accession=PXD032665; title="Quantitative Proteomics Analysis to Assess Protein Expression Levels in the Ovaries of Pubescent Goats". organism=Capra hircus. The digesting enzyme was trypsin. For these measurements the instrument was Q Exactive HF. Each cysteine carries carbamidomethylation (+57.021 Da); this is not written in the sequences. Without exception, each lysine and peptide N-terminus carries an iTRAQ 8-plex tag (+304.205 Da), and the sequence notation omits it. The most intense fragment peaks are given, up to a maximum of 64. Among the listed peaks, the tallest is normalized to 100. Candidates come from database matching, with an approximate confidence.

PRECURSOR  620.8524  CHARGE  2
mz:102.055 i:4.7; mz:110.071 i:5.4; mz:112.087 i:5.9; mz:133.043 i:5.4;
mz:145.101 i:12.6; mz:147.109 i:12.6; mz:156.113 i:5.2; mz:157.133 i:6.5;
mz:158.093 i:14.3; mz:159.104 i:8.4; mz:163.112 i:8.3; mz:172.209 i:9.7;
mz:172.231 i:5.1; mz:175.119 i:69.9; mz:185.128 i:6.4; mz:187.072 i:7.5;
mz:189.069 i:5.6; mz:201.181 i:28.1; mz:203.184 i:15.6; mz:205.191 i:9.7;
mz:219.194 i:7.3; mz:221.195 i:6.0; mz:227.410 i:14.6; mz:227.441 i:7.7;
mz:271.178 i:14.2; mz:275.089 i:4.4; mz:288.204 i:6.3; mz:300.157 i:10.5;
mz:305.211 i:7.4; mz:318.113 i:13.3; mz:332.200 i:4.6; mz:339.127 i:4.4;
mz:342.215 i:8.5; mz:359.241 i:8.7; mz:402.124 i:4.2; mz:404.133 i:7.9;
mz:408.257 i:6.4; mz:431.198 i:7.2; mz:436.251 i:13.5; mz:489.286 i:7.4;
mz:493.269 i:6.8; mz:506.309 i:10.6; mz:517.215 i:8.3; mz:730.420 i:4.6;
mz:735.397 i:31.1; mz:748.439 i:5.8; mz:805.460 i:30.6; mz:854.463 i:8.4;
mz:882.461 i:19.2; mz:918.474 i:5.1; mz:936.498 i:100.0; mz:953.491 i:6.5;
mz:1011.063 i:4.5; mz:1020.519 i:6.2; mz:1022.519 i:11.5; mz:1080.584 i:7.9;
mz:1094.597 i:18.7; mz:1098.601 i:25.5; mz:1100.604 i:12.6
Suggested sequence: MGELFALR
Confidence in the match: very strong, 99%
PTMs: only the fixed ones
Theoretical neutral mass: 1239.6952 Da
Precursor error: -4.0 ppm
Share of listed intensity explained: 40%
Assigned peaks:
mz:102.055 i:4.7 ann:Imm-E; mz:110.071 i:5.4 ann:none; mz:112.087 i:5.9 ann:Imm-R-NH3; mz:133.043 i:5.4 ann:none;
mz:145.101 i:12.6 ann:none; mz:147.109 i:12.6 ann:none; mz:156.113 i:5.2 ann:none; mz:157.133 i:6.5 ann:none;
mz:158.093 i:14.3 ann:y1-NH3+; mz:159.104 i:8.4 ann:none; mz:163.112 i:8.3 ann:none; mz:172.209 i:9.7 ann:none;
mz:172.231 i:5.1 ann:none; mz:175.119 i:69.9 ann:y1+; mz:185.128 i:6.4 ann:none; mz:187.072 i:7.5 ann:none;
mz:189.069 i:5.6 ann:none; mz:201.181 i:28.1 ann:none; mz:203.184 i:15.6 ann:none; mz:205.191 i:9.7 ann:none;
mz:219.194 i:7.3 ann:none; mz:221.195 i:6.0 ann:none; mz:227.410 i:14.6 ann:none; mz:227.441 i:7.7 ann:none;
mz:271.178 i:14.2 ann:y2-NH3+; mz:275.089 i:4.4 ann:none; mz:288.204 i:6.3 ann:y2+; mz:300.157 i:10.5 ann:internal GEL;
mz:305.211 i:7.4 ann:tag ion; mz:318.113 i:13.3 ann:none; mz:332.200 i:4.6 ann:internal LFA; mz:339.127 i:4.4 ann:none;
mz:342.215 i:8.5 ann:y3-NH3+; mz:359.241 i:8.7 ann:y3+; mz:402.124 i:4.2 ann:none; mz:404.133 i:7.9 ann:none;
mz:408.257 i:6.4 ann:a1+; mz:431.198 i:7.2 ann:none; mz:436.251 i:13.5 ann:b1+; mz:489.286 i:7.4 ann:y4-NH3+;
mz:493.269 i:6.8 ann:b2+; mz:506.309 i:10.6 ann:y4+; mz:517.215 i:8.3 ann:none; mz:730.420 i:4.6 ann:y6-H2O+;
mz:735.397 i:31.1 ann:b4+; mz:748.439 i:5.8 ann:y6+; mz:805.460 i:30.6 ann:y7+; mz:854.463 i:8.4 ann:none;
mz:882.461 i:19.2 ann:b5+; mz:918.474 i:5.1 ann:none; mz:936.498 i:100.0 ann:none; mz:953.491 i:6.5 ann:b6+;
mz:1011.063 i:4.5 ann:none; mz:1020.519 i:6.2 ann:none; mz:1022.519 i:11.5 ann:none; mz:1080.584 i:7.9 ann:none;
mz:1094.597 i:18.7 ann:none; mz:1098.601 i:25.5 ann:none; mz:1100.604 i:12.6 ann:none